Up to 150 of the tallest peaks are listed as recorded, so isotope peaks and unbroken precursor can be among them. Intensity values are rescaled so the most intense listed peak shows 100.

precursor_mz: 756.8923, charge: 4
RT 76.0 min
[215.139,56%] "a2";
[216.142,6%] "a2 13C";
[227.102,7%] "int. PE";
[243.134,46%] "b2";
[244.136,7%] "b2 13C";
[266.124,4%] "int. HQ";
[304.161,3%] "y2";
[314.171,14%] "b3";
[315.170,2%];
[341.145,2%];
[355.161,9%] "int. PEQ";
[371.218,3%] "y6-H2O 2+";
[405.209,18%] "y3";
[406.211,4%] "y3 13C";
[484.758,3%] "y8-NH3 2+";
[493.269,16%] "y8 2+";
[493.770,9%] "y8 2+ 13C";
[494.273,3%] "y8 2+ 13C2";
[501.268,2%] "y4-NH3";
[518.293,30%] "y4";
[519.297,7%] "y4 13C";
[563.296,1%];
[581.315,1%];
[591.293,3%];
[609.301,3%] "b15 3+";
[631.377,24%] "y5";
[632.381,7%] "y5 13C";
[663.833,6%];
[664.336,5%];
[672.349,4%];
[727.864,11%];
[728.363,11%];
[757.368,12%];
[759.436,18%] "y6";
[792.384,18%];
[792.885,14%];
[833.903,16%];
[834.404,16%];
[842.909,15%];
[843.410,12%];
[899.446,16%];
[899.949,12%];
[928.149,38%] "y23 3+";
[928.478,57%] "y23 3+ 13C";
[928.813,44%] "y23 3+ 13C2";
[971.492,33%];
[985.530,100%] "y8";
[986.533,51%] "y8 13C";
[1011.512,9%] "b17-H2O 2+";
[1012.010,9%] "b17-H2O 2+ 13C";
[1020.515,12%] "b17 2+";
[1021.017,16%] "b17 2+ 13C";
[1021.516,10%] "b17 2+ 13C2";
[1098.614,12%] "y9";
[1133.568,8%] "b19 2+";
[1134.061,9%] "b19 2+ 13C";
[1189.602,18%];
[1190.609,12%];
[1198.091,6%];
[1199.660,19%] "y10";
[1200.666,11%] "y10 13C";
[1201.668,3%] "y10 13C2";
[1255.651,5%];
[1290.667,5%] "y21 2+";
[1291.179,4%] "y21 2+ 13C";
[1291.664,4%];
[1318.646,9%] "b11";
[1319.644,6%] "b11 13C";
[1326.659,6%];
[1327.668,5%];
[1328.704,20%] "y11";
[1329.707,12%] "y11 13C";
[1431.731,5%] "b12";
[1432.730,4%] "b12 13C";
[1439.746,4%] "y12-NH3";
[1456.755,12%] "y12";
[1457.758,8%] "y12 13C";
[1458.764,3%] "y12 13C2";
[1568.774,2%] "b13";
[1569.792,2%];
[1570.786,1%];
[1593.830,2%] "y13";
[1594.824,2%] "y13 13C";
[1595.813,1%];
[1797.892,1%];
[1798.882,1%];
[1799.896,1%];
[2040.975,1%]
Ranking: {"IEAMAEQERFLLHQETLPEQLLTER": "99%"}
Modifications: none
Formula: C132H214N36O43S
Precursor error: +0.5 ppm
Matched intensity: 74%
Bonds covered: 15 of 24
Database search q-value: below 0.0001
Species: Mus musculus

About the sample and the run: Material from Mus musculus was analysed. The study asks how the Xist-binding protein SPEN mediates gene silencing during X-chromosome loss of activity in mouse embryos and embryonic stem cells. Proteomics after GFP-trap pull-down from nuclear extracts was used to identify protein partners of SPEN's SPOC domain. Protein digestion was performed with trypsin. Recorded with HCD fragmentation (instrument: Q Exactive HF-X).